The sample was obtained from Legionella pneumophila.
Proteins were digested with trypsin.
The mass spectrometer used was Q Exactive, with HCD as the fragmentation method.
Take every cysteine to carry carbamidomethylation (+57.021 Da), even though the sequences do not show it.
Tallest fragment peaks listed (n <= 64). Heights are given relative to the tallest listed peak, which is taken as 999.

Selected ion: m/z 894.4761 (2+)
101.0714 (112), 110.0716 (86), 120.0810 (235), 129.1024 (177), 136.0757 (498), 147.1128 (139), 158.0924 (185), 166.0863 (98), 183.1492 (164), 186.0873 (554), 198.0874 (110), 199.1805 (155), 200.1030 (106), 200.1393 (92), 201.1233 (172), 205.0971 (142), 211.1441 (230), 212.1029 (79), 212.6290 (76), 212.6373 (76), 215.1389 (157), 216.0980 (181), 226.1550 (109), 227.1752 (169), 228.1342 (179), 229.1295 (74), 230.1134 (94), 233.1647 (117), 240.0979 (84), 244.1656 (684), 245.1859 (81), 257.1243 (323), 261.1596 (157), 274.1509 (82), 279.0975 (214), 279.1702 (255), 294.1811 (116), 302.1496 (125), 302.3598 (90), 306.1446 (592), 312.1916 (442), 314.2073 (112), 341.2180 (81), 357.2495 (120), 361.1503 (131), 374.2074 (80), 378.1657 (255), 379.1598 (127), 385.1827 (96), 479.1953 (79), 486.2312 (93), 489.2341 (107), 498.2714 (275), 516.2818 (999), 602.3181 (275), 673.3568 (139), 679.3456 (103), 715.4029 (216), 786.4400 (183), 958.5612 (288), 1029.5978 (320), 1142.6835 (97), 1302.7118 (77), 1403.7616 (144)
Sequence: NAAQTCIAPDYLLIPK, 99%
Modifications: only the fixed ones | Calculated monoisotopic mass: 1786.9288 Da | Precursor error: +5.0 ppm | Matched intensity: 39% | Bonds covered: 10 of 15 | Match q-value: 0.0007 | Measured neutral mass: 1786.938 Da | Cleavage: one end was not made by the enzyme | Order taken from the database: N1-A2, P9-L13
Identified fragments: 147.1128 = y1 +K, 244.1656 = y2 +P, 357.2495 = y3 +I, 958.5612 = y8, 1029.5978 = y9 +A, 1142.6835 = y10 +I, 1302.7118 = y11 +C, 1403.7616 = y12 +T, 186.0873 = b2 +NA, 257.1243 = b3 +A, 385.1827 = b4 +Q, 486.2312 = b5 +T, 129.1024 = y1-H2O, 226.1550 = y2-H2O, 240.0979 = b3-NH3, 158.0924 = a2, 229.1295 = a3, 489.2341 = PDYL internal, 602.3181 = PDYLL internal, 715.4029 = PDYLLI internal, 101.0714 = Q immonium, 136.0757 = Y immonium